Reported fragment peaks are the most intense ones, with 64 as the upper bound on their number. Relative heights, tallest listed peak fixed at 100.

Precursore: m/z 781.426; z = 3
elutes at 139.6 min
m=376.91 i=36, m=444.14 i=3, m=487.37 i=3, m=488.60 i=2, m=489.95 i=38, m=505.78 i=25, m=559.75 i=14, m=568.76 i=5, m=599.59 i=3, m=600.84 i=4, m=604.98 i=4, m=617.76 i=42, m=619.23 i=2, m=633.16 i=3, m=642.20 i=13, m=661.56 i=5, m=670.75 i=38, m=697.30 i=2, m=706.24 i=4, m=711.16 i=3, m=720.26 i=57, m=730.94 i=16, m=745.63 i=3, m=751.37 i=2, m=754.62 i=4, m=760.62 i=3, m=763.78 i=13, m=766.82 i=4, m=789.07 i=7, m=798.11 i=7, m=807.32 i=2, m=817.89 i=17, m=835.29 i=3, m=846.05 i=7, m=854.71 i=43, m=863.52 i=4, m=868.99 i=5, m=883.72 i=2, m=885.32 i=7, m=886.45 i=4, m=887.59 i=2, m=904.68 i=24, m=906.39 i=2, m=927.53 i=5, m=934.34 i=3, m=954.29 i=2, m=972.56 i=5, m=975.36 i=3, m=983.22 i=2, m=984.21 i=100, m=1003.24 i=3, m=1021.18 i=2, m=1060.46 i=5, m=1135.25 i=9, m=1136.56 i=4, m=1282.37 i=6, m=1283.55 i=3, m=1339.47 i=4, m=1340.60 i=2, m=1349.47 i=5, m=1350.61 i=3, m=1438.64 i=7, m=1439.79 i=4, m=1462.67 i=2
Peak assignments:
m/z 487.37: b3-H2O
m/z 559.75: b9-H2O^2+ or b9-NH3^2+
m/z 599.59: y3-H2O
m/z 617.76: y3
m/z 642.20: b10^2+
m/z 670.75: b11^2+
m/z 720.26: b12^2+
m/z 763.78: b13^2+
m/z 817.89: y5
m/z 854.71: b15-H2O^2+
m/z 863.52: b15^2+
m/z 904.68: y6
m/z 927.53: b16^2+
m/z 972.56: b8
m/z 984.21: b17^2+
Peptide call: (+229.16)-SSTPPGESYFGVSSLQLK(+229.16) 99%
PTMs: a TMT 6/10/11-plex tag on the N-terminus and a TMT 6/10/11-plex tag on K18; Molecular formula: C100[13C]8H170N22[15N]2O33; Calculated monoisotopic mass: 2341.2571 Da; Explained intensity: 57%; Cleavages seen: 8 of 17; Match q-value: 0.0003; Source protein: Serine/arginine repetitive matrix protein 2 (SRRM2, Q9UQ35); Position in protein: 1041-1058; Precursor neutral mass: 2341.256 Da; Stretches of unproven order: S1-S8, Y9-F10, S14-L15

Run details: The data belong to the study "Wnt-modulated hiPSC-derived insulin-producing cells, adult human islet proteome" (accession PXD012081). Sample origin: Homo sapiens. The sample: run type: fraction series; material: hiPSC-derived pancreatic endocrine cells and adult pancreatic islets (mixed in TMT pool); extract: basic pH reversed-phase peptide fraction. Digest: trypsin. Measured on Orbitrap Fusion (CID). Low-resolution MS/MS; allow 0.5 m/z on fragment masses.